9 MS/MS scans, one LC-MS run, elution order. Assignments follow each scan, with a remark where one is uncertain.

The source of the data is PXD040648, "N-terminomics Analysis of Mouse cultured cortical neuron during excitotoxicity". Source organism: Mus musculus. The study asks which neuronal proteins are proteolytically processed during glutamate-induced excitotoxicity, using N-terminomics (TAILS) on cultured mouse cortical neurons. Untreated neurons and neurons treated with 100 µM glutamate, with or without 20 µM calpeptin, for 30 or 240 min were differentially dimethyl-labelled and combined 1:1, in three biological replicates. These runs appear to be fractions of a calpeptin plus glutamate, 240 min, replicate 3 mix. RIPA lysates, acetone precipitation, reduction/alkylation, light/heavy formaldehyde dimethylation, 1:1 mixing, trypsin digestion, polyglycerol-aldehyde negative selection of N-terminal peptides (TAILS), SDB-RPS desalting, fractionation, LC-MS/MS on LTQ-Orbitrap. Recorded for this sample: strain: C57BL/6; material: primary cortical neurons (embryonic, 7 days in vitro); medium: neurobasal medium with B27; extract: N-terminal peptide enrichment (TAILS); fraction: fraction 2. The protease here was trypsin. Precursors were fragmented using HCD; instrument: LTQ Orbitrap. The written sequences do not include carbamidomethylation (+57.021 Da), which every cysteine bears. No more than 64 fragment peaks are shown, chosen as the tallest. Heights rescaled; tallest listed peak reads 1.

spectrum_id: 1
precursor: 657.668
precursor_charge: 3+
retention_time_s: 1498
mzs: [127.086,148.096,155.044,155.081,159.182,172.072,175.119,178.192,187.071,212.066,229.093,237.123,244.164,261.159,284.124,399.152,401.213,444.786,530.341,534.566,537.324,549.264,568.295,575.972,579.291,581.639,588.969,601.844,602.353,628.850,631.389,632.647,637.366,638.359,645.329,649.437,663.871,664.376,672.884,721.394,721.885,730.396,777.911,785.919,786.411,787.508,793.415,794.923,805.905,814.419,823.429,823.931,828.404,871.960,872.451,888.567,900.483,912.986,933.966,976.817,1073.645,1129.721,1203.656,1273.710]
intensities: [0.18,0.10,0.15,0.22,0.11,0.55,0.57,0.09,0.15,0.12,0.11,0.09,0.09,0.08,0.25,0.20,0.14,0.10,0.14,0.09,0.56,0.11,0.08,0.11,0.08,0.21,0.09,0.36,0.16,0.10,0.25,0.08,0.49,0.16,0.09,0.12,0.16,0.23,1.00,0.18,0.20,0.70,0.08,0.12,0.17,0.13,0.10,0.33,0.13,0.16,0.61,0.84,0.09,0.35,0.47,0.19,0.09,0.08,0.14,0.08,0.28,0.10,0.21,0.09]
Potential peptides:
#1 NGGPGEDAAEGQTK(+28.03)TAAGK(+28.03)R - highly likely
Identified fragments: internal GP-CO at 127.086, b2-NH3 at 155.044, internal GP at 155.081, b2 at 172.072, y1 at 175.119, internal GE at 187.071, b3-NH3 at 212.066, b3 at 229.093, internal PGE at 284.124, internal PGED at 399.152, y8^2+ at 444.786, y5 at 530.341, y10^2+ at 537.324, y17^3+ at 581.639, y11^2+ at 601.844, y12-NH3^2+ at 628.850, y6 at 631.389, y12^2+ at 637.366, y13-H2O^2+ at 663.871, y13-NH3^2+ at 664.376, y13^2+ at 672.884, y14-H2O^2+ at 721.394, y14-NH3^2+ at 721.885, y14^2+ at 730.396, y15-H2O^2+ at 785.919, y15-NH3^2+ at 786.411, y7 at 787.508, y15^2+ at 794.923, y16-H2O^2+ at 814.419, y16^2+ at 823.429, y16^2+ 13C at 823.931, y17^2+ at 871.960, y8 at 888.567, y10 at 1073.645, y12 at 1273.710

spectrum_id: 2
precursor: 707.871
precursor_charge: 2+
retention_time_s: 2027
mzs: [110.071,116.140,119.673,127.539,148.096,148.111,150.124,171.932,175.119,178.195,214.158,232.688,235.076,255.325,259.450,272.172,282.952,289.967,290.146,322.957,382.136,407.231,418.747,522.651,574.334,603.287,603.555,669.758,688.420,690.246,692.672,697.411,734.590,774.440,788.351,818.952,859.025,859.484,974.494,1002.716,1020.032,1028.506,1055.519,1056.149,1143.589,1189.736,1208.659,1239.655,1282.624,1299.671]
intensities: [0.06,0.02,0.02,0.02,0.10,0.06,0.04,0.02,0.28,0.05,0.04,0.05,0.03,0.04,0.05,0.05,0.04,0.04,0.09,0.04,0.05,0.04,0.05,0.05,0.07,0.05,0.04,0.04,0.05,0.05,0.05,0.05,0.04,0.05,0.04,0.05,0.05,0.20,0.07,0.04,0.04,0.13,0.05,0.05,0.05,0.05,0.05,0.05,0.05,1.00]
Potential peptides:
#1 (+28.03)-SPVEDVCTAK(+28.03)PR - less likely
Identified fragments: y1 at 175.119, y2 at 272.172, y7 at 859.484, y8 at 974.494, y11 at 1299.671

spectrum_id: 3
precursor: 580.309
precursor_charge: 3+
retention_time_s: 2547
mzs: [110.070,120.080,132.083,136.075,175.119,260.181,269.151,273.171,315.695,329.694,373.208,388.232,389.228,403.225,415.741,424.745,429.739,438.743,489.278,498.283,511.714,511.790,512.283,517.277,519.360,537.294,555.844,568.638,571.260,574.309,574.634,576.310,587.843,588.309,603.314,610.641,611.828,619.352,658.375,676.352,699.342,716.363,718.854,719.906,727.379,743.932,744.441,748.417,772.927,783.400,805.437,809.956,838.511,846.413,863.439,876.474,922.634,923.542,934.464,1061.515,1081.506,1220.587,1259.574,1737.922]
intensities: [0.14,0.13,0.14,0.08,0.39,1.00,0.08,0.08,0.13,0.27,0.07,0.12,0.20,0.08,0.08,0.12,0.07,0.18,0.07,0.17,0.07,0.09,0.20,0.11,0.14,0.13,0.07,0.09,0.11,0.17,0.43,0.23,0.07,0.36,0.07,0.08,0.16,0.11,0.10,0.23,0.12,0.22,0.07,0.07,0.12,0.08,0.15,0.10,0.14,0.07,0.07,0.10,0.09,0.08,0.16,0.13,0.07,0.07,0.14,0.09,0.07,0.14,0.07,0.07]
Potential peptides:
#1 EK(+28.03)SEK(+28.03)FAFQAEVNR - highly likely
Identified fragments: F immonium at 120.080, y1 at 175.119, b2-NH3 at 269.151, b5^2+ at 329.694, b3 at 373.208, y3 at 388.232, b6^2+ at 403.225, b7-H2O^2+ at 429.739, b7^2+ at 438.743, b8^2+ at 512.283, y4 at 517.277, y13^3+ at 537.294, parent-H2O^3+ at 574.309, parent-NH3^3+ at 574.634, b9^2+ at 576.310, y5 at 588.309, b10-NH3^2+ at 603.314, b10^2+ at 611.828, b5 at 658.375, b11^2+ at 676.352, y6-NH3 at 699.342, y6 at 716.363, y12-NH3^2+ at 718.854, y12^2+ at 727.379, b6 at 805.437, y7-NH3 at 846.413, y7 at 863.439, b7 at 876.474, y8 at 934.464

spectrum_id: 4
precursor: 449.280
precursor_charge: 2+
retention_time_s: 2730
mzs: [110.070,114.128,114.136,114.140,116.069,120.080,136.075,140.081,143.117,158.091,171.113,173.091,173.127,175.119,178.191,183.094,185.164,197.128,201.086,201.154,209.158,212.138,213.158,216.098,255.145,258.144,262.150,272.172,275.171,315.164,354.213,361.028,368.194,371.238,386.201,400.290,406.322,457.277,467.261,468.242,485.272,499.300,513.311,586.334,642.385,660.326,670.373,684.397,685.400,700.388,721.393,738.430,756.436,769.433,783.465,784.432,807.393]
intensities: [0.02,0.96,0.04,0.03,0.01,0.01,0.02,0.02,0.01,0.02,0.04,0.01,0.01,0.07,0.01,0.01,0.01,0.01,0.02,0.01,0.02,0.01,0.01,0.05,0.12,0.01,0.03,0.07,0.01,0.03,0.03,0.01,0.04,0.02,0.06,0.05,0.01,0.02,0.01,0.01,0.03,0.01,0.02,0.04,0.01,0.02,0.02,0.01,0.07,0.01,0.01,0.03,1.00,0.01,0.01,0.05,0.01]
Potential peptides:
#1 (+28.03)-LAVSQVPR - highly likely
Identified fragments: a1 at 114.128, internal AV-CO at 143.117, y1-NH3 at 158.091, internal AV at 171.113, y1 at 175.119, a2 at 185.164, internal VP at 197.128, b2 at 213.158, internal SQ at 216.098, y2-NH3 at 255.145, internal AVS at 258.144, y2 at 272.172, internal VSQ at 315.164, y3-NH3 at 354.213, y3 at 371.238, internal AVSQ at 386.201, y4 at 499.300, y5 at 586.334, y6 at 685.400, y7-H2O at 738.430, y7 at 756.436

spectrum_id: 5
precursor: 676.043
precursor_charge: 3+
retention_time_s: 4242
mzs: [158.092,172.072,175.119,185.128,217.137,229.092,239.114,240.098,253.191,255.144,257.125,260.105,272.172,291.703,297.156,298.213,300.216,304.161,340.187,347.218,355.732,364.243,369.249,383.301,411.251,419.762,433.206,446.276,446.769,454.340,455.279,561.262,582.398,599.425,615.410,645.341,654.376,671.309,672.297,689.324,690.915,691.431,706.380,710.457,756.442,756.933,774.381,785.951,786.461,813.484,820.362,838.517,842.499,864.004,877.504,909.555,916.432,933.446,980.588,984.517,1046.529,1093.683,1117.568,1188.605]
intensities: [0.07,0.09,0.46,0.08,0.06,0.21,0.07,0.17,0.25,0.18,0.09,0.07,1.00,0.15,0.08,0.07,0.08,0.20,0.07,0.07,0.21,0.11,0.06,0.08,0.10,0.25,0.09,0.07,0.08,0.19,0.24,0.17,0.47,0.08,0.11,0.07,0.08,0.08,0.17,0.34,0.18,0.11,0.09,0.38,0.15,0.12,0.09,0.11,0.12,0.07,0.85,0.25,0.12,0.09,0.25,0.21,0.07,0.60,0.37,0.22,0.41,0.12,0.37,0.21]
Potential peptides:
#1 LK(+28.03)LAQQQAALLMQQEER - highly likely
Identified fragments: y1-NH3 at 158.092, y1 at 175.119, internal LA at 185.128, b2-NH3 at 253.191, internal QQ at 257.125, internal MQ at 260.105, b5^2+ at 291.703, internal ALL at 298.213, y2 at 304.161, b6-NH3^2+ at 347.218, b6^2+ at 355.732, internal AALL at 369.249, b3 at 383.301, b7-NH3^2+ at 411.251, b7^2+ at 419.762, y3 at 433.206, b8-H2O^2+ at 446.276, b8-NH3^2+ at 446.769, b4 at 454.340, b8^2+ at 455.279, y4 at 561.262, b5 at 582.398, y5-H2O at 671.309, y5-NH3 at 672.297, y5 at 689.324, b6 at 710.457, y6 at 820.362, b7 at 838.517, b8 at 909.555, y7 at 933.446, b9 at 980.588, y8 at 1046.529, b10 at 1093.683, y9 at 1117.568, y10 at 1188.605

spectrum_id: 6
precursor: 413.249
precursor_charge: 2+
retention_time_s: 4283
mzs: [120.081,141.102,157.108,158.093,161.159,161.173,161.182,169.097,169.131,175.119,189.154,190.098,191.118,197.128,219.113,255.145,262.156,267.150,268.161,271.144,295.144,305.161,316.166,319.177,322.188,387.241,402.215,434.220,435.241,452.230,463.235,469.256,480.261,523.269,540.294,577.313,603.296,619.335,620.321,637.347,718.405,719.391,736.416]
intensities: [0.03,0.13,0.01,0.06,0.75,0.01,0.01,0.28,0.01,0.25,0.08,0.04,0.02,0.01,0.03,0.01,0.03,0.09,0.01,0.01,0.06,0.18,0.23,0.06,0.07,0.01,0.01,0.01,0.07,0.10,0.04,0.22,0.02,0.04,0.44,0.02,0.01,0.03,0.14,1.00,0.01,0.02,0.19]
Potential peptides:
#1 (+32.06)-GVPAFFR - highly likely
Identified fragments: F immonium at 120.081, internal PA-CO at 141.102, y1-H2O at 157.108, y1-NH3 at 158.093, a2 at 161.159, internal PA at 169.097, y1 at 175.119, b2 at 189.154, internal AF-CO at 191.118, internal VP at 197.128, internal AF at 219.113, internal FF-CO at 267.150, internal FF at 295.144, y2-NH3 at 305.161, internal PAF at 316.166, y5^2+ at 319.177, y2 at 322.188, y3-NH3 at 452.230, internal PAFF at 463.235, y3 at 469.256, y4-NH3 at 523.269, y4 at 540.294, y5-NH3 at 620.321, y5 at 637.347, y6-NH3 at 719.391, y6 at 736.416

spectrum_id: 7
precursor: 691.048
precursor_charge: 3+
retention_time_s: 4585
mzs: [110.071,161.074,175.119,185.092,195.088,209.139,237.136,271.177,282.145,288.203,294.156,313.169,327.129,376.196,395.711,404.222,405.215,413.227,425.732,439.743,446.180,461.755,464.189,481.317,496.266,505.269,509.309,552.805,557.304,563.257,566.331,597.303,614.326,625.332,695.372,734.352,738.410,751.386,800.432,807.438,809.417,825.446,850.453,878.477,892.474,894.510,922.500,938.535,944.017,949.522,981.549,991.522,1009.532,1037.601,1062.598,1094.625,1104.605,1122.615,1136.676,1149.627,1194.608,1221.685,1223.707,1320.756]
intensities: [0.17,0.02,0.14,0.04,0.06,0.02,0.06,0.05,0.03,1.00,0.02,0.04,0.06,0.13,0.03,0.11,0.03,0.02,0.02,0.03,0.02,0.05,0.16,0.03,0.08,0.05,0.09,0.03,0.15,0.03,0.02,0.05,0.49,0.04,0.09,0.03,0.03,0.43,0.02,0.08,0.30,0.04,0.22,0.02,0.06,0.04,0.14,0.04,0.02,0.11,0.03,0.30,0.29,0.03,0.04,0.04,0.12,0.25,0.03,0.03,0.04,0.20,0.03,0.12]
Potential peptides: no peptide assigned

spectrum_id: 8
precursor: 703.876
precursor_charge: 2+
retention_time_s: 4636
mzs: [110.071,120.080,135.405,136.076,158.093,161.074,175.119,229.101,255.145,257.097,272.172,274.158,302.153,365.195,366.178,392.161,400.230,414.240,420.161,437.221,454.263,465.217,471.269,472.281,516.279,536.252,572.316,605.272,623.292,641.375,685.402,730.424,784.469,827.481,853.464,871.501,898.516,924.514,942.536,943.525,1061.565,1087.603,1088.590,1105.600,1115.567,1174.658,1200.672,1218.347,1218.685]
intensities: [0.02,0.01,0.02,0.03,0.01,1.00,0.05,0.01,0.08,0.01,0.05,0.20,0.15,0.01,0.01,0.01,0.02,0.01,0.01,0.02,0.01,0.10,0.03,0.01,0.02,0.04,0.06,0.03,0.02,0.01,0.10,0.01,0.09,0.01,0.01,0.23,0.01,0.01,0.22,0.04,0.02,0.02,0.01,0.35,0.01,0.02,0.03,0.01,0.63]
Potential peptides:
#1 (+28.03)-CLYASVLTAQPR - highly likely
Identified fragments: Y immonium at 136.076, y1-NH3 at 158.093, a1 at 161.074, y1 at 175.119, y2-NH3 at 255.145, y2 at 272.172, a2 at 274.158, b2 at 302.153, y3 at 400.230, a3 at 437.221, b3 at 465.217, y4 at 471.269, b4 at 536.252, y5 at 572.316, b5-H2O at 605.272, b5 at 623.292, y6 at 685.402, y7 at 784.469, y8 at 871.501, y9 at 942.536, y10 at 1105.600, y11-H2O at 1200.672, y11 at 1218.685

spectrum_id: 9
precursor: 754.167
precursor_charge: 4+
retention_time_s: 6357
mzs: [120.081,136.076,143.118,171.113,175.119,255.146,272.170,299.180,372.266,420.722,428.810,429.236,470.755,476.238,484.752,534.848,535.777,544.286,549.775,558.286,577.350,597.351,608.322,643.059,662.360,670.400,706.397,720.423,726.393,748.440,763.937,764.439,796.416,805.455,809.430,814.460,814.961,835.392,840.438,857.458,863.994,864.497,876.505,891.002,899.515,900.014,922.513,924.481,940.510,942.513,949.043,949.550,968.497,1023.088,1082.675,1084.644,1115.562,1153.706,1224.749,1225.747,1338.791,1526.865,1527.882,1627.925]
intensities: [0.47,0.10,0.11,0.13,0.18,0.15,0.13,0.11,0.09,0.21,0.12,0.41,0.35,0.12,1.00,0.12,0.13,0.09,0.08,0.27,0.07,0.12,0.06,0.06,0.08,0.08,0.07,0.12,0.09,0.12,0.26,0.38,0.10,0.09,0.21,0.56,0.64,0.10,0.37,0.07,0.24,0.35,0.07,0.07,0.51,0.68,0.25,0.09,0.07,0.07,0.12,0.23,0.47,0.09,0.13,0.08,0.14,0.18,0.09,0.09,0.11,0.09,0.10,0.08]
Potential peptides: unidentified